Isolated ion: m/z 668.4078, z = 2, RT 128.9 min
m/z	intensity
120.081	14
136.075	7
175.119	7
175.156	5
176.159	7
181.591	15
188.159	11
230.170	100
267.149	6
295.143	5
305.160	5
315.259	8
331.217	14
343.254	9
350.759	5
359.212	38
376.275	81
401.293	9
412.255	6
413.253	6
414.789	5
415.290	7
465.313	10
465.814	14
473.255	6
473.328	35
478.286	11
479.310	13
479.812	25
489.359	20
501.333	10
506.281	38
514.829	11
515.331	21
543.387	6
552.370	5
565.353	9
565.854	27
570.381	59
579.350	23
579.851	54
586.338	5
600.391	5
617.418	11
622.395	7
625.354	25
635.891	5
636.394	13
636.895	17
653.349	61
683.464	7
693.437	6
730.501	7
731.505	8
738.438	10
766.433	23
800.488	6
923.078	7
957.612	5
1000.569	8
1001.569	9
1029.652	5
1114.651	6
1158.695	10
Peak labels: 376.275 y1 +K[+229.1629], 473.328 y2 +P, 570.381 y3 +P, 683.464 y4 +L, 359.212 b1 +[+229.1629]-E, 506.281 b2 +F, 653.349 b3 +F, 766.433 b4 +L, 552.370 y3-H2O, 331.217 a1, 478.286 a2, 625.354 a3, 738.438 a4, 120.081 Imm-F, 230.170 tag ion
Hits:
- [+229.1629]-EFFLPPK[+229.1629] (99%)
Mods: a TMT 6/10/11-plex tag on the N-terminus and a TMT 6/10/11-plex tag on K7 | Elemental formula: C61[13C]8H104N10[15N]2O14 | Cleavages seen: 6 of 6 | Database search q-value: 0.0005

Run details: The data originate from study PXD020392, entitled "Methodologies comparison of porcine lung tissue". The sample under study is from Sus scrofa domesticus. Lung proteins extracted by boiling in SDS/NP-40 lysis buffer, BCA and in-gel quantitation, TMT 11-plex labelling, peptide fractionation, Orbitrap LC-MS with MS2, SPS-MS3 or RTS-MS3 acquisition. The protease used was trypsin. Acquired on Orbitrap Fusion Lumos with HCD.